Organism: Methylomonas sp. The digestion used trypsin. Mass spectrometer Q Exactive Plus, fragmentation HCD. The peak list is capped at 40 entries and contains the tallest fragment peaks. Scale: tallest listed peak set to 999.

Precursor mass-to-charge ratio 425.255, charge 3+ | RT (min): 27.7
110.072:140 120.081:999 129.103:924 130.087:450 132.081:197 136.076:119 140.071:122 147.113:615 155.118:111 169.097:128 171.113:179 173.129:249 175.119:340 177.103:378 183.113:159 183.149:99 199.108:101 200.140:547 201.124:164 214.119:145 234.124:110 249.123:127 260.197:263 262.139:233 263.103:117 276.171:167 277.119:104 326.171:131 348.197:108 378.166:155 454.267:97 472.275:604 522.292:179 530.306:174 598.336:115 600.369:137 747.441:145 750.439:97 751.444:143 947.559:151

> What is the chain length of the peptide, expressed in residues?
It contains 11 residues.

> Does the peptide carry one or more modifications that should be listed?
No.

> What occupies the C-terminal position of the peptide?
Lysine, K.

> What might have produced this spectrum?
VNISLFKPIDK, almost certain

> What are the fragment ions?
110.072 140 n/a
120.081 999 immonium F
129.103 924 y1-H2O+
130.087 450 y1-NH3+
132.081 197 n/a
136.076 119 n/a
140.071 122 n/a
147.113 615 y1+
155.118 111 n/a
169.097 128 n/a
171.113 179 n/a
173.129 249 n/a
175.119 340 n/a
177.103 378 n/a
183.113 159 n/a
183.149 99 n/a
199.108 101 n/a
200.140 547 n/a
201.124 164 n/a
214.119 145 b2+
234.124 110 n/a
249.123 127 n/a
260.197 263 n/a
262.139 233 y2+
263.103 117 n/a
276.171 167 n/a
277.119 104 n/a
326.171 131 internal PID
348.197 108 n/a
378.166 155 n/a
454.267 97 y4-H2O+
472.275 604 y4+
522.292 179 n/a
530.306 174 n/a
598.336 115 n/a
600.369 137 y5+
747.441 145 y6+
750.439 97 n/a
751.444 143 n/a
947.559 151 y8+